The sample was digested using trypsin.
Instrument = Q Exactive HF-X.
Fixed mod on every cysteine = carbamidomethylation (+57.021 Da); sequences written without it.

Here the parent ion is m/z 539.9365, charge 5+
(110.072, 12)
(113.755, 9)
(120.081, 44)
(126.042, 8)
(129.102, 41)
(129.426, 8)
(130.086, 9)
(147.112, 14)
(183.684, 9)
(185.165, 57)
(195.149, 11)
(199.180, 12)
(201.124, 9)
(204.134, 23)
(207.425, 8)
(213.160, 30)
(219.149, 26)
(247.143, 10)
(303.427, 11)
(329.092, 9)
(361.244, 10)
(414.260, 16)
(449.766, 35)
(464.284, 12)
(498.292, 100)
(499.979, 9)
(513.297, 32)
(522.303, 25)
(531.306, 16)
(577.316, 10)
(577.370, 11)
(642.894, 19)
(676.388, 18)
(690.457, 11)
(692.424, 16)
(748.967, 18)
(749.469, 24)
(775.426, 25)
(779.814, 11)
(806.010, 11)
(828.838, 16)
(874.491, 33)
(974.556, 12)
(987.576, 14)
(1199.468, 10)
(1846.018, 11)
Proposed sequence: IVFNRPFLVLIVKNSKHILFLGK (confidence 0.99)
Calculated monoisotopic mass: 2694.6465 Da; Matched intensity: 47%; Backbone bonds with an ion: 12 of 22; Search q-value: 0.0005
Assigned peaks:
185.165 → a2
120.081 → immonium F
129.102 → y1-H2O
874.491 → b7
213.160 → b2
749.469 → y13^2+ isotope
204.134 → y2
642.894 → y11^2+
748.967 → y13^2+
692.424 → y12^2+
414.260 → y7^2+
147.112 → y1
987.576 → b8
110.072 → immonium H
464.284 → y4
195.149 → b2-H2O
690.457 → y6
577.370 → y5
130.086 → y1-NH3